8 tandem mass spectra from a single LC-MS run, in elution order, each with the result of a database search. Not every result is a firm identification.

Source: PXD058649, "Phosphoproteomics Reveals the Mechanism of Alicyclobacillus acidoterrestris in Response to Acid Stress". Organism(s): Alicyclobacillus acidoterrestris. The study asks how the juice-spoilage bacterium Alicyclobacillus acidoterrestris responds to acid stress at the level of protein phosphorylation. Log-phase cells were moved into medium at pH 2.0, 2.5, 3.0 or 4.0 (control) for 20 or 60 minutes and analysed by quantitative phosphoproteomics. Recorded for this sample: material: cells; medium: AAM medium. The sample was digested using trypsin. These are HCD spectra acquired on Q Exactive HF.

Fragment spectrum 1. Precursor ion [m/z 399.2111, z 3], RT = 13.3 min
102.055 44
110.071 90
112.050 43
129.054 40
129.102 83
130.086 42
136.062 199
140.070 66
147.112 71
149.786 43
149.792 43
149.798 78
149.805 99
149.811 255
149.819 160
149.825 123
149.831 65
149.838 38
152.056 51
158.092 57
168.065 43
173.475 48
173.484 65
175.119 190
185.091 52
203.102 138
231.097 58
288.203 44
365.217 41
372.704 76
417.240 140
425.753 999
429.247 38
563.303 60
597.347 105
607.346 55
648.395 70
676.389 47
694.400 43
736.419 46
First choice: TEDPRATHLR
ID confidence: probable
Competing matches: n/a
Observed mass: 1194.611 Da
Labelled peaks:
- 425.753: y7^2+
- 175.119: y1
- 417.240: y7-NH3^2+
- 203.102: a2
- 597.347: y5
- 110.071: imm(H)
- 563.303: int(PRATH)
- 231.097: b2
- 158.092: y1-NH3
- 676.389: int(PRATHL)
- 736.419: y6-NH3
- 288.203: y2
- 102.055: imm(E)

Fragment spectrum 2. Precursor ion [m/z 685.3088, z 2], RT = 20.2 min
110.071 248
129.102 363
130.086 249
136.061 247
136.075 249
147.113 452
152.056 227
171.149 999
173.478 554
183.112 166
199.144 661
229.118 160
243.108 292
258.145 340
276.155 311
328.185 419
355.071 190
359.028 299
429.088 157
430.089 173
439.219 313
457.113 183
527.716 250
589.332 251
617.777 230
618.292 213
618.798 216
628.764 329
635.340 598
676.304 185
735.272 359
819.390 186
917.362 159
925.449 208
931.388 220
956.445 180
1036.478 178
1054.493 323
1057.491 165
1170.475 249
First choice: ITTHS[+79.9663]DPVYEK
ID confidence: probable
Competing matches: n/a
Observed mass: 1368.603 Da
Labelled peaks:
- 635.340: y5
- 147.113: y1
- 129.102: y1-H2O
- 735.272: b6
- 258.145: y2-H2O
- 628.764: y10^2+
- 439.219: y3
- 276.155: y2
- 527.716: y8^2+
- 136.075: imm(Y)
- 130.086: y1-NH3
- 110.071: imm(H)
- 931.388: b8
- 819.390: y7-H3PO4
- 676.304: precursor-H2O^2+
- 956.445: y8-H3PO4
- 1057.491: y9-H3PO4
- 917.362: y7

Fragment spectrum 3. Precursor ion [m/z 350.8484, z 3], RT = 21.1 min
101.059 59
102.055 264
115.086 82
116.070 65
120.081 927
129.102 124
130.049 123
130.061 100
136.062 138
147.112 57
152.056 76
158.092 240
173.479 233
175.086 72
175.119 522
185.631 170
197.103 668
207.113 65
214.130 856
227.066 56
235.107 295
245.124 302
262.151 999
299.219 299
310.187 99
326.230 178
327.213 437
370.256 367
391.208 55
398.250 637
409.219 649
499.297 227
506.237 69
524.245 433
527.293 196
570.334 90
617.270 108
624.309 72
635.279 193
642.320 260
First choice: GRIAEDFSR
ID confidence: confident
Competing matches: n/a
Observed mass: 1049.523 Da
Labelled peaks:
- 262.151: y2
- 120.081: imm(F)
- 214.130: b2
- 197.103: b2-NH3
- 409.219: y3
- 398.250: b4
- 175.119: y1
- 327.213: b3
- 524.245: y4
- 370.256: a4
- 245.124: y2-NH3
- 299.219: a3
- 235.107: int(FS)
- 102.055: imm(E)
- 642.320: b6
- 158.092: y1-NH3
- 499.297: a5
- 527.293: b5
- 635.279: y5-H2O
- 310.187: b3-NH3
- 624.309: b6-H2O
- 506.237: y4-H2O
- 207.113: int(FS-CO)
- 391.208: y3-H2O

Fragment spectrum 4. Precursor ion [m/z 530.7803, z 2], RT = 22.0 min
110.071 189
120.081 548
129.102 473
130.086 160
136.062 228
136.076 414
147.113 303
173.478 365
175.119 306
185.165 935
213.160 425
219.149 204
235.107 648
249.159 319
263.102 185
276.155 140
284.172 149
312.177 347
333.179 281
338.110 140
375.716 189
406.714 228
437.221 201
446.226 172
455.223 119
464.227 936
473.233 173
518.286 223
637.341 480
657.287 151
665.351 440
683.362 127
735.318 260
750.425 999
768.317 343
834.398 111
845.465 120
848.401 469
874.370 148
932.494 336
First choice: VILGQS[+79.9663]VHK
ID confidence: probable
Competing matches: n/a
Observed mass: 1059.546 Da
Labelled peaks:
- 750.425: y7-H3PO4
- 185.165: a2
- 637.341: y6-H3PO4
- 129.102: y1-H2O
- 848.401: y7
- 213.160: b2
- 147.113: y1
- 735.318: y6
- 375.716: y7-H3PO4^2+
- 110.071: imm(H)
- 130.086: y1-NH3
- 284.172: y2

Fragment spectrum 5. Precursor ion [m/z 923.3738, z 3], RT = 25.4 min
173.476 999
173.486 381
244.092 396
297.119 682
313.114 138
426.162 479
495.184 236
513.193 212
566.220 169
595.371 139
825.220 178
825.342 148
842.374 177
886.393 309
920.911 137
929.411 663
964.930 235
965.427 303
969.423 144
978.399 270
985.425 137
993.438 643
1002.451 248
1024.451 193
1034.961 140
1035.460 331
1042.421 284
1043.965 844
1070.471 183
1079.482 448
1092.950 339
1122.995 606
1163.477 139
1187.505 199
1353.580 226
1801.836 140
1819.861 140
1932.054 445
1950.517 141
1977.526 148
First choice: [-17.0265]-QANESATGASSSSRPS[+79.9663]YGGNSQGGYER
ID confidence: likely
Competing matches: [-17.0265]-QANESATGASSSS[+79.9663]RPSYGGNSQGGYER - unlikely; [-17.0265]-QANESATGASSS[+79.9663]SRPSYGGNSQGGYER - unlikely
Observed mass: 2767.100 Da
Labelled peaks, taking the likeliest candidate:
- 1043.965: y21-H3PO4^2+
- 297.119: b3
- 929.411: y18-H3PO4^2+
- 993.438: y20-H3PO4^2+
- 1122.995: y23-H3PO4^2+
- 426.162: b4
- 1079.482: y22-H3PO4^2+
- 244.092: int(NE)
- 1092.950: y21^2+
- 965.427: y19-H3PO4^2+ M+1
- 1042.421: y20^2+
- 978.399: y18^2+
- 495.184: b5-H2O
- 964.930: y19-H3PO4^2+
- 1353.580: y13-H3PO4
- 513.193: b5
- 1187.505: y11
- 1024.451: y10
- 842.374: y16-H3PO4^2+
- 566.220: b6-H2O
- 1163.477: y23-NH3^2+

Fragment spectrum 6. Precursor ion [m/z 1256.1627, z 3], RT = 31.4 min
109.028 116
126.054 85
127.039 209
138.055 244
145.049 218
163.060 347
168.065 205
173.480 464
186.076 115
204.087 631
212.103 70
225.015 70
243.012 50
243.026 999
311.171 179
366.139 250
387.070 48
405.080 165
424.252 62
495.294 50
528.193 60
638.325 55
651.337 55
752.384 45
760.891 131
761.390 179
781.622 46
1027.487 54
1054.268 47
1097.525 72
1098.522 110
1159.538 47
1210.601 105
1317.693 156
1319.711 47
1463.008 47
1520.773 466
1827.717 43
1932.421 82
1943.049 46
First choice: no confident match
Observed mass: 3765.466 Da

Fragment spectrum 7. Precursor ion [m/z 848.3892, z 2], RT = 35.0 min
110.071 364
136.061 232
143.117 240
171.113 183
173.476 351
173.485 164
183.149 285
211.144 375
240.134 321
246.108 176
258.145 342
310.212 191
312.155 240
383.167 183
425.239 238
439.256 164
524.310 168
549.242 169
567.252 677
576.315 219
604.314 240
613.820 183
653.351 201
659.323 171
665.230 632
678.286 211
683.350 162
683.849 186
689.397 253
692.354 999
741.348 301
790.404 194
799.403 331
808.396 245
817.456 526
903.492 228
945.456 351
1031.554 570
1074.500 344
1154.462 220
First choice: VDPLVEHLQPSHS[+79.9663]AS
ID confidence: probable
Competing matches: VDPLVEHLQPS[+79.9663]HSAS - unlikely
Observed mass: 1694.764 Da
Labelled peaks, taking the likeliest candidate:
- 692.354: y13-H3PO4^2+
- 567.252: y6-H3PO4
- 665.230: y6
- 1031.554: b9
- 211.144: int(PL)
- 110.071: imm(H)
- 945.456: y9-H3PO4
- 1074.500: y10-H3PO4
- 799.403: precursor-H3PO4^2+
- 741.348: y13^2+
- 183.149: int(PL-CO)
- 689.397: int(PLVEHL)
- 808.396: y8-H3PO4
- 312.155: b3
- 425.239: b4
- 903.492: b8
- 1154.462: y10-H2O
- 576.315: int(PLVEH)
- 653.351: b6
- 790.404: b7
- 310.212: int(PLV)
- 383.167: y4-H3PO4
- 246.108: y3-H3PO4
- 524.310: b5
- 439.256: int(PLVE)

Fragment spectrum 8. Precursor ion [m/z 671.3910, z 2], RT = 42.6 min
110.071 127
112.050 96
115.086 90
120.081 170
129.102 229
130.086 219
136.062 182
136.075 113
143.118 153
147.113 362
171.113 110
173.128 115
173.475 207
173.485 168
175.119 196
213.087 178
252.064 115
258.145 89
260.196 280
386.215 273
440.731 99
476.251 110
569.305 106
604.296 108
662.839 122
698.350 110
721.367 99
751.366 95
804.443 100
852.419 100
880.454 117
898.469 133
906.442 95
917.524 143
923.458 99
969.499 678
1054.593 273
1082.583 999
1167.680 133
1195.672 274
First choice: SIRPDEISALIK
ID confidence: confident
Competing matches: n/a
Observed mass: 1340.767 Da
Labelled peaks:
- 1082.583: b10
- 969.499: b9
- 147.113: y1
- 260.196: y2
- 1195.672: b11
- 1054.593: a10
- 129.102: y1-H2O
- 130.086: y1-NH3
- 213.087: int(PD)
- 1167.680: a11
- 898.469: b8
- 880.454: b8-H2O
- 173.128: a2
- 698.350: b6
- 476.251: b9-H2O^2+
- 569.305: b5
- 440.731: b8-H2O^2+